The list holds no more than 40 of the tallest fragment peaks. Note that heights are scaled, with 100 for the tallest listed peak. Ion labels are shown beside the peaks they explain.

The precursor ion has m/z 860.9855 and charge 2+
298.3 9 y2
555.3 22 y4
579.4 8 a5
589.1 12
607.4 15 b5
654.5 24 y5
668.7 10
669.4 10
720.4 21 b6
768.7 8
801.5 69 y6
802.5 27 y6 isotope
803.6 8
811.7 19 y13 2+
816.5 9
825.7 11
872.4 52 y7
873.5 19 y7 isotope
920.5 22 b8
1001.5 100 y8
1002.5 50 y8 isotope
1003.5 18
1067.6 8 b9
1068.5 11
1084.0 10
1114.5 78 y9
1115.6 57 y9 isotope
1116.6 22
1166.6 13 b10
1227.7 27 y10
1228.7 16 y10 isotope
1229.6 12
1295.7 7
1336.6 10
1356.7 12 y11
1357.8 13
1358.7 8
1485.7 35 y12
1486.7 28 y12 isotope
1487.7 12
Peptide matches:
* VK[+8.0142]EEIIEAFVQELR[+10.0083] (prob. 99%)
Modified residues: a heavy SILAC label on K2 and a heavy SILAC label on R14 | Molecular formula: C65[13C]12H127N13[15N]6O24 | Monoisotopic mass: 1719.9526 Da | Error: +2.2 ppm | Cleavages seen: 11 of 13 | Source protein: Vasodilator-stimulated phosphoprotein (VASP, P50552) | Residues: 362-375 | Measured neutral mass: 1719.956 Da

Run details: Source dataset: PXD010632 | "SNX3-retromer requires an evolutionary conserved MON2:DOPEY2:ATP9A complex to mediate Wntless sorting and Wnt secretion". Derived from Homo sapiens. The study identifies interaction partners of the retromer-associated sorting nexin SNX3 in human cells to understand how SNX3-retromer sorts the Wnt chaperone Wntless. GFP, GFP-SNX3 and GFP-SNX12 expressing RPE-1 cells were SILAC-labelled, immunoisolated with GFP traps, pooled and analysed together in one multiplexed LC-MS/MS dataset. Conditions of this sample: strain: RPE-1; material: cell lysate; extract: GFP nanotrap immunoprecipitation; silac channels: GFP (light), GFP-SNX3 (medium), GFP-SNX12 (heavy). Proteins were cut into peptides with trypsin. Spectra were acquired by CID fragmentation; the instrument was LTQ Orbitrap Velos. Low-resolution MS/MS; allow 0.5 m/z on fragment masses.